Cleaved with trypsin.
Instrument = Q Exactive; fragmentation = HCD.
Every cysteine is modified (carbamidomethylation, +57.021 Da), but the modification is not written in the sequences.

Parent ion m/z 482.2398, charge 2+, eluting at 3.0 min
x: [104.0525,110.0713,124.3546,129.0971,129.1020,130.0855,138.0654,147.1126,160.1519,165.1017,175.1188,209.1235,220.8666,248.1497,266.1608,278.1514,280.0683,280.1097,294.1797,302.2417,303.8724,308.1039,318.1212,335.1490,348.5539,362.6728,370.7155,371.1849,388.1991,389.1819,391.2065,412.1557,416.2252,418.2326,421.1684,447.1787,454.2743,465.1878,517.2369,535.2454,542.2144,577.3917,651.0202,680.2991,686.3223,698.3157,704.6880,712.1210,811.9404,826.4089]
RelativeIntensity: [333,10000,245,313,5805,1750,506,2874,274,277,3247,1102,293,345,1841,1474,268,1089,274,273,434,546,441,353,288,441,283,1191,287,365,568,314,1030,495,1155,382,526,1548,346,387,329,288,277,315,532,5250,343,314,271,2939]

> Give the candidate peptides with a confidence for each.
HKYEQMK [99%]

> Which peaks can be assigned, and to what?
* 110.0713 = immonium H
* 129.1020 = y1-H2O
* 698.3157 = y5
* 826.4089 = y6
* 147.1126 = y1
* 266.1608 = b2
* 130.0855 = y1-NH3
* 278.1514 = y2
* 421.1684 = internal-YEQ
* 686.3223 = b5
* 535.2454 = y4
* 389.1819 = y3-NH3
* 335.1490 = b5-NH3(2+)
* 517.2369 = y4-H2O
* 248.1497 = b2-H2O
* 104.0525 = immonium M
* 680.2991 = y5-H2O
* 388.1991 = y3-H2O

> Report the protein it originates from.
Gamma-taxilin (TXLNG, Q9NUQ3), residues 338 to 344.